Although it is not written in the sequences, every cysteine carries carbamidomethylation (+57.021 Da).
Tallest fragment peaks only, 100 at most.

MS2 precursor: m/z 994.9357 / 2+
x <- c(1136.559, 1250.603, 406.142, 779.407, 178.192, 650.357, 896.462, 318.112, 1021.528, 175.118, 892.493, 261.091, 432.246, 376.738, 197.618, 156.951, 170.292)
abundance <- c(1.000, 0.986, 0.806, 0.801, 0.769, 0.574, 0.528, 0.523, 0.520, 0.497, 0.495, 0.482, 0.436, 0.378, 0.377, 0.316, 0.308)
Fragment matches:
* 175.118 = y1
* 650.357 = y5
* 779.407 = y6
* 892.493 = y7
* 1021.528 = y8
* 1136.559 = y9
* 1250.603 = y10
* 406.142 = b3
* 261.091 = ME internal
* 318.112 = MEG internal
Match: (pyro)-QYMEGFNDELEAFKER
How sure: very high, 99%
Modifications: cyclisation to pyroglutamate on the N-terminus; Calculated mass: 1987.8622 Da; Mass error: -2.7 ppm; Explained intensity: 68%; Backbone bonds with an ion: 8 of 15; Protein: Hsp90 co-chaperone Cdc37 (CDC37, Q16543); Neutral mass: 1987.857 Da; Order not shown by the fragments: Q1-M3, E4-F6, A12-E15

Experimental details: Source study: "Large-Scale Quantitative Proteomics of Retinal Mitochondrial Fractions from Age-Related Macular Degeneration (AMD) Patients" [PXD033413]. The sample derives from Homo sapiens. Recorded for this sample: material: retinal pigment epithelium, organelle-enriched fraction; clinical group: early AMD (Minnesota Grading System stage 2). Protein cleavage by trypsin. Acquired on Orbitrap Fusion Lumos.